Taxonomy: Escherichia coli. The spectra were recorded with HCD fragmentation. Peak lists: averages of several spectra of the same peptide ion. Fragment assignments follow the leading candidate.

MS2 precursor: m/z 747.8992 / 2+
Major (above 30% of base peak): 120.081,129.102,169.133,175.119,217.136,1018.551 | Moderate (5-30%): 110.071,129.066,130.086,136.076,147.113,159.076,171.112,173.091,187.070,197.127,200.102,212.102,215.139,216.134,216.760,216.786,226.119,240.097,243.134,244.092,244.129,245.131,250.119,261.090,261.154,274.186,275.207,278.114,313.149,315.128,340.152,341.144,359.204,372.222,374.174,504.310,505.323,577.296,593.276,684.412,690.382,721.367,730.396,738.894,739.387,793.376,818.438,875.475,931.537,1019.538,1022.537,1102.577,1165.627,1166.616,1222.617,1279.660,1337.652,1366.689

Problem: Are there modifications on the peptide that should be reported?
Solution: The answer is no.

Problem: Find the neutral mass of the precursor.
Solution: Using (m/z − 1.00728) × 2, the mass is 1493.784 Da.

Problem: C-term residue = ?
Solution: Arginine (R).

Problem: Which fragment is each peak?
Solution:
175.12 → y1
274.19 → y2
577.30 → y5
690.38 → y6
818.44 → y7
1018.55 → y9
1165.63 → y10
1279.66 → y11
1366.69 → y12
216.13 → b2
313.15 → b3-NH3
738.89 → p-H2O^2
739.39 → p-NH3^2
120.08 → imm F
1019.54 → y9+i
1166.62 → y10+i

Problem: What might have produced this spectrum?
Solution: KSNFSLQLSSEVR, probability 0.99

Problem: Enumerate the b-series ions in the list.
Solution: b2.